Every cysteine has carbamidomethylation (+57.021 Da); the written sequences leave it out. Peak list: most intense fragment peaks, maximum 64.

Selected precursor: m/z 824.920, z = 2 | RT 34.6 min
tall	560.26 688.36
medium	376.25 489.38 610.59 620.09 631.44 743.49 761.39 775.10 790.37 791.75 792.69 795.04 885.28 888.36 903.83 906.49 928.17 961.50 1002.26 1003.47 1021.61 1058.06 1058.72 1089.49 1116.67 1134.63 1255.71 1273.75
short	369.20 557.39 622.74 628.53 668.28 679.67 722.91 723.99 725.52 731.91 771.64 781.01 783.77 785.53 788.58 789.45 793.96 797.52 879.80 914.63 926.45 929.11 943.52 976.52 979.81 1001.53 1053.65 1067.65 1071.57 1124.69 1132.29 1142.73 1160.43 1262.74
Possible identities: {"SVSLQLDW[+31.9898]GAAINSR": "very likely"}
PTMs: dioxidation on W8
Molecular formula: C70H113N21O25
Bond coverage: 10 of 14
Order not fixed by the main ion series: S1-V2, S3-L4, N13-R15
Identified fragments: 369.20 (b4-H2O), 376.25 (y3), 489.38 (y4), 560.26 (y5), 628.53 (b6), 631.44 (y6), 688.36 (y7), 722.91 (y13-H2O++), 725.52 (b7-H2O), 731.91 (y13++), 743.49 (b7), 906.49 (y8), 943.52 (b8-H2O), 961.50 (b8), 1001.53 (b9-NH3), 1021.61 (y9), 1071.57 (b10-H2O), 1089.49 (b10), 1134.63 (y10), 1255.71 (b12-H2O), 1262.74 (y11), 1273.75 (b12)

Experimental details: Experimental condition: organism: Oscillatoria lutea; material: cell envelope. enzyme=trypsin. MS instrument: LTQ Orbitrap Elite | fragmentation: CID. Low-resolution MS/MS; allow 0.5 m/z on fragment masses.